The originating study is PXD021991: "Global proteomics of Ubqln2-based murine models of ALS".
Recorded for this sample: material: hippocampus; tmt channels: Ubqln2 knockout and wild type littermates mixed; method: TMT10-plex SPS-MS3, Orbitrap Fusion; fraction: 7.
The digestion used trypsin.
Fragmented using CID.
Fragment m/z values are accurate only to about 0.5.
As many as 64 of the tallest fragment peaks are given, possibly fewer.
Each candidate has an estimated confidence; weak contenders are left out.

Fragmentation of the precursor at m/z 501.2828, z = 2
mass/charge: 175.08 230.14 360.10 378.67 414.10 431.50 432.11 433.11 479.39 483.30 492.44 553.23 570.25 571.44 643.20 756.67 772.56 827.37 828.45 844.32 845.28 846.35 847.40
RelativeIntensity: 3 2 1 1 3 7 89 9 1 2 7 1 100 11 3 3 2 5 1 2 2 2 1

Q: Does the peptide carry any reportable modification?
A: Yes, record a TMT 6/10/11-plex tag on the N-terminus.

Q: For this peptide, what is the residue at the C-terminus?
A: Arginine (R).

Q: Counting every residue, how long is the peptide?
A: The peptide has 7 residues.

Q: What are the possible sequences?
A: [TMT6plex]-SDPNLAR, probability 0.95

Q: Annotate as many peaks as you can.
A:
- 570.25: y5
- 432.11: b2
- 571.44: y5 isotope
- 433.11: b2 isotope
- 492.44: parent-H2O 2+
- 827.37: b6
- 175.08: y1
- 643.20: b4
- 414.10: b2-H2O
- 828.45: b6 isotope